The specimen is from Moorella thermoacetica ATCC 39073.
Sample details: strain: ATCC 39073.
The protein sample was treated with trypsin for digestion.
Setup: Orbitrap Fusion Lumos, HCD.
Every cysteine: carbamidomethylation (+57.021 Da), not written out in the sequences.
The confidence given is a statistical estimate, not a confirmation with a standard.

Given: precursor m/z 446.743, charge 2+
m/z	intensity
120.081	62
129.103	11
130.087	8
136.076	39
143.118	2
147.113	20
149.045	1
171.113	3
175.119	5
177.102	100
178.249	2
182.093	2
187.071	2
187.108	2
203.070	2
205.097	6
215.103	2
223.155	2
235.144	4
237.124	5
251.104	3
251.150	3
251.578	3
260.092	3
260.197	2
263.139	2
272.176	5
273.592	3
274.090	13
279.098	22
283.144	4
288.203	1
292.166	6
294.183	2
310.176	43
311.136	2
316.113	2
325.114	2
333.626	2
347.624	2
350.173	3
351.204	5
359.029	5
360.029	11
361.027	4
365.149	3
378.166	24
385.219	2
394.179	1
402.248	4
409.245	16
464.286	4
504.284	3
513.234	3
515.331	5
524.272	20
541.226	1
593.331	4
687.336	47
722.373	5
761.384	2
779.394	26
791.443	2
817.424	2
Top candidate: LGEELGFK, 99%
Bond coverage: 7 of 7 | Precursor neutral mass: 891.471 Da | Order not shown by the fragments: none
Explained peaks: {"120.081": "immonium F", "779.394": "y7", "524.272": "b5-H2O", "147.113": "y1", "129.103": "y1-H2O", "130.087": "y1-NH3", "351.204": "y3", "722.373": "y6", "464.286": "y4", "593.331": "y5", "171.113": "b2", "294.183": "y2", "761.384": "y7-H2O", "316.113": "internal-GEE", "143.118": "a2"}